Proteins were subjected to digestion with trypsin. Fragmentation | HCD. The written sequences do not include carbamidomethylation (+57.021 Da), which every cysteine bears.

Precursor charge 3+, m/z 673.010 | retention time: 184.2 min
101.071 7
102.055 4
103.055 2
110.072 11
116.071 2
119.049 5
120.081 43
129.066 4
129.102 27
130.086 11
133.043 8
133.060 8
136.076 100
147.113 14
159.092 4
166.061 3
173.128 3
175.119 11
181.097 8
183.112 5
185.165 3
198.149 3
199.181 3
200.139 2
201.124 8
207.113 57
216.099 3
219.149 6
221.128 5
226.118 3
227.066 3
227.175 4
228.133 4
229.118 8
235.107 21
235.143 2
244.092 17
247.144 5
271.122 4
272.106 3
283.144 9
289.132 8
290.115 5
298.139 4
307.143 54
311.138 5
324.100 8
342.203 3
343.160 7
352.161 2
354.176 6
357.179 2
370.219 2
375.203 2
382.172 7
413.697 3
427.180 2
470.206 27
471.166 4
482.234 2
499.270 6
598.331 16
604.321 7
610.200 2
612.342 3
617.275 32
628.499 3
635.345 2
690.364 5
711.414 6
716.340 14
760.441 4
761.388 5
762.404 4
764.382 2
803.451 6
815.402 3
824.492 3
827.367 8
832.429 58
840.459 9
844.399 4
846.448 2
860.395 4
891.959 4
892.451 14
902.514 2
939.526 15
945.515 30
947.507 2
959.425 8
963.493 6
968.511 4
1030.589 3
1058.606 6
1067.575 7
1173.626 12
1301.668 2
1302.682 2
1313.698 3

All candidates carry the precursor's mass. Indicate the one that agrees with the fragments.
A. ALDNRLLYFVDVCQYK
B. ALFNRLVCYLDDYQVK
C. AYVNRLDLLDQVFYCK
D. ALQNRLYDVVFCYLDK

AYVNRLDLLDQVFYCK, labeled C. The b and y ion matches total 1 for A, 1 for B, 14 for C and 1 for D.

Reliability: 99%
Assigned peaks: 101.071 (immonium Q) | 120.081 (immonium F) | 129.102 (y1-H2O) | 130.086 (y1-NH3) | 133.043 (immonium C(cam)) | 136.076 (immonium Y) | 147.113 (y1) | 199.181 (LL-CO internal) | 200.139 (QV-CO internal) | 201.124 (LD-CO internal) | 207.113 (a2) | 216.099 (DQ-CO internal) | 219.149 (VF-CO internal) | 227.175 (LL internal) | 228.133 (QV internal) | 229.118 (LD internal) | 235.107 (b2) | 244.092 (DQ internal) | 247.144 (VF internal) | 283.144 (FY-CO internal) | 289.132 (y2-H2O) | 290.115 (y2-NH3) | 307.143 (y2) | 311.138 (FY internal) | 324.100 (YC internal) | 342.203 (LDL internal) | 343.160 (DQV internal) | 357.179 (LDQ internal) | 370.219 (VNR internal) | 375.203 (QVF internal) | 470.206 (y3) | 471.166 (FYC internal) | 604.321 (b5) | 617.275 (y4) | 716.340 (y5) | 815.402 (b7-NH3) | 827.367 (y6-NH3) | 832.429 (b7) | 844.399 (y6) | 891.959 (y14++) | 945.515 (b8) | 959.425 (y7) | 1058.606 (b9) | 1173.626 (b10)